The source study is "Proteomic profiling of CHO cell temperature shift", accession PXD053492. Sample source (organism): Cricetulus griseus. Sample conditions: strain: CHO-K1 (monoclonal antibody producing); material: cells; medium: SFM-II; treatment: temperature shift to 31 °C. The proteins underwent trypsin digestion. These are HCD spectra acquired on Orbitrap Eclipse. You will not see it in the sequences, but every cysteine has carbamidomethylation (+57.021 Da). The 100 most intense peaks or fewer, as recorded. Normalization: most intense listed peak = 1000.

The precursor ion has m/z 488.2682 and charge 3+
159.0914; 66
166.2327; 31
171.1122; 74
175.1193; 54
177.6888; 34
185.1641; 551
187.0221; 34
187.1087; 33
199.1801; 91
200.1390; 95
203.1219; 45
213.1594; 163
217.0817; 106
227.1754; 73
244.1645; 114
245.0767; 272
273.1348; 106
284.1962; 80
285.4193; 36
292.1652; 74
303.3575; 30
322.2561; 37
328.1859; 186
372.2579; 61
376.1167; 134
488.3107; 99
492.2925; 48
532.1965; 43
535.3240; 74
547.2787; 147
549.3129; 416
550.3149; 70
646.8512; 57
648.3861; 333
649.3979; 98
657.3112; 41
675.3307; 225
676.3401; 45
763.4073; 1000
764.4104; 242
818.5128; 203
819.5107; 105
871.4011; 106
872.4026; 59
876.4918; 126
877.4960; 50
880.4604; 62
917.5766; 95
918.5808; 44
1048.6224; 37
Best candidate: GIDEMVGIIYKPK
Conf.: strong
Mods: none
Theoretical neutral mass: 1461.7901 Da
Error: -5.0 ppm
Backbone bonds with an ion: 7 of 12
Measured neutral mass: 1461.783 Da
Explained peaks: b2 171.1122; y2 244.1645; y3 372.2579; y4 535.3240; y11++ 646.8512; y7 818.5128; y7 M+1 819.5107; y8 917.5766; y8 M+1 918.5808; y9 1048.6224